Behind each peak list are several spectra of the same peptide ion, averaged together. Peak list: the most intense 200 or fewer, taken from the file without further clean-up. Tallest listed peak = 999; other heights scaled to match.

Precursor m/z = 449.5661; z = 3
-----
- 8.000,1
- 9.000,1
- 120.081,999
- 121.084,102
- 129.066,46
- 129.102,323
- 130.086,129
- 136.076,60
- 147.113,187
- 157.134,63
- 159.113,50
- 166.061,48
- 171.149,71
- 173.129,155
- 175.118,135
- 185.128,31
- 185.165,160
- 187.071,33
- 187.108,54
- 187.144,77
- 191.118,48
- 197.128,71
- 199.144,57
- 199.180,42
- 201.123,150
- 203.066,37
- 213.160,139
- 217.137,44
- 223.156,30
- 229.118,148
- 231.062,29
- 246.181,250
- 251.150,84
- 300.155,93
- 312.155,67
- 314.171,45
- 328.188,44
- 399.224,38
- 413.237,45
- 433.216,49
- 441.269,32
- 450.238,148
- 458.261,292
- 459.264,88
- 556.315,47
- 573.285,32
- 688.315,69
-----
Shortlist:
* IVVEAFDDPDVK | 99%
Elemental formula: C61H95N13O21; Monoisotopic mass: 1345.6765 Da; Explained intensity: 72%; Cleavages seen: 7 of 11; Protein: Protein CreA (creA, P0AE91); Location: 40-51; Protein's organism: Escherichia coli; Order not shown by the fragments: I1-V2, V3-E4, A5-F6, P9-D10
Interpreted peaks: 120.081 imm(F); 121.084 imm(F) isotope; 129.102 y1-H2O; 130.086 y1-NH3; 147.113 y1; 171.149 int VV-CO; 185.165 a2; 199.144 int VV; 201.123 int VE-CO; 203.066 int DD-CO; 213.160 b2; 229.118 int VE; 231.062 int DD; 246.181 y2; 300.155 int VEA; 312.155 int PDV; 328.188 int VVE; 399.224 int VVEA; 441.269 b4; 458.261 y4; 459.264 y4 isotope; 573.285 y5; 688.315 y6

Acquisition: The sample comes from Escherichia coli. Fragmentation by HCD.